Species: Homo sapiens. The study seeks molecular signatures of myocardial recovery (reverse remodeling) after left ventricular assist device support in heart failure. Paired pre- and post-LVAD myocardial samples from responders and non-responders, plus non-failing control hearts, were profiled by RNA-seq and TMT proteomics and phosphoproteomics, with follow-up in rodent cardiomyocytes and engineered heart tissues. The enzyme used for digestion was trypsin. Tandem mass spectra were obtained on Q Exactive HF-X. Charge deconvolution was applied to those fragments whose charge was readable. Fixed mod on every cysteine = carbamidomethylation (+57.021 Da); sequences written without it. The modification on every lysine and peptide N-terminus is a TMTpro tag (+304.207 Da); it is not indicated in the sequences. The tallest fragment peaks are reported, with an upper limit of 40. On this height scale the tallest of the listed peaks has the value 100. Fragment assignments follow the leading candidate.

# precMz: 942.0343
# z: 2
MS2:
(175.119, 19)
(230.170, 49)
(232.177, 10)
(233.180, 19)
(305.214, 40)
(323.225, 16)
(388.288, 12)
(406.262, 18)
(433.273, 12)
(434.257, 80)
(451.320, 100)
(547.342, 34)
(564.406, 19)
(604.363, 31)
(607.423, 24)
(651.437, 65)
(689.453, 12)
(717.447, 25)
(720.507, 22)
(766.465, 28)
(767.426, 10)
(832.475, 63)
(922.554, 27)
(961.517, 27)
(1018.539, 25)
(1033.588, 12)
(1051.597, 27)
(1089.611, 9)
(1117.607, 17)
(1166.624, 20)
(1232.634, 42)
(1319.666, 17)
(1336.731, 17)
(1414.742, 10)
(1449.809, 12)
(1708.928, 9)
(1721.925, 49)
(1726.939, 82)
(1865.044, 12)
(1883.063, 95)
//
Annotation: y(1) +K (451.320), y(2) +L (564.406), y(3) +S (651.437), y(4) +D (766.465), y(6) +GV (922.554), y(7) +E (1051.597), y(8) +D (1166.624), y(10) +GL (1336.731), y(11) +L (1449.809), b(1) +E (434.257), b(2) +L (547.342), b(3) +G (604.363), b(4) +L (717.447), b(5) +D (832.475), b(6) +E (961.517), b(7) +G (1018.539), b(8) +V (1117.607), b(9) +D (1232.634), b(10) +S (1319.666), y(7)-H2O (1033.588), b(11)-H2O (1414.742), a(1) (406.262), a(4) (689.453), a(8) (1089.611), precursor (1883.063), whole tag (305.214)
Possible peptides:
* ELGLDEGVDSLK (0.99)
Error: -0.2 ppm
Matched intensity: 72%
Bonds covered: 11 of 11
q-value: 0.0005
Organism: Homo sapiens
Residues whose order the peaks leave open: none